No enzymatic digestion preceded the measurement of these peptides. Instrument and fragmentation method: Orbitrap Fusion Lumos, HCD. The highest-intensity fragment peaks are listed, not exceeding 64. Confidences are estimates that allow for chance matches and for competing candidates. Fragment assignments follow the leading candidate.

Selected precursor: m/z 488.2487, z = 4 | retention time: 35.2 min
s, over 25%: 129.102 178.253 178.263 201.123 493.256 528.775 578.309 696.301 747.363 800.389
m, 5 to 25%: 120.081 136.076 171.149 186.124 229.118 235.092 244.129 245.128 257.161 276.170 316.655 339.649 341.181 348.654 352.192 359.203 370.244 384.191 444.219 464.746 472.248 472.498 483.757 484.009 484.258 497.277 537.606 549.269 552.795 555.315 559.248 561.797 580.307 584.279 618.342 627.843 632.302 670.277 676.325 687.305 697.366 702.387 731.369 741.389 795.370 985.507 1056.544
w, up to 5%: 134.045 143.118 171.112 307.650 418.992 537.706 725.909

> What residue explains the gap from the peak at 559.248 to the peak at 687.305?
The spacing comes out at 128.057. That corresponds to glutamine (Q), residue mass 128.059.

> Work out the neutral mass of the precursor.
1948.966 Da, the result of (m/z minus 1.00728) times 4.

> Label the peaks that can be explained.
m/z 528.775: y10++
m/z 578.309: y11++
m/z 800.389: y7
m/z 493.256: y9++
m/z 696.301: b6
m/z 687.305: y6
m/z 627.843: y12++
m/z 120.081: Imm-F
m/z 795.370: b7
m/z 348.654: b6++
m/z 186.124: int(KG)
m/z 549.269: b5
m/z 472.498: p-CH4SO++++ isotope
m/z 464.746: y8++
m/z 632.302: b6-CH4SO
m/z 559.248: y5
m/z 472.248: p-CH4SO++++
m/z 370.244: int(KLQ)
m/z 985.507: y9
m/z 444.219: y4
m/z 1056.544: y10
m/z 339.649: b6-H2O++
m/z 276.170: b2
m/z 257.161: int(AGK)
m/z 731.369: b7-CH4SO
m/z 670.277: y6-NH3
m/z 134.045: y1
m/z 143.118: int(VA-CO)
m/z 171.112: int(VA)

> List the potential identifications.
FKGSEM(+15.99)VVAGKLQDRGPD (very strong, 99%)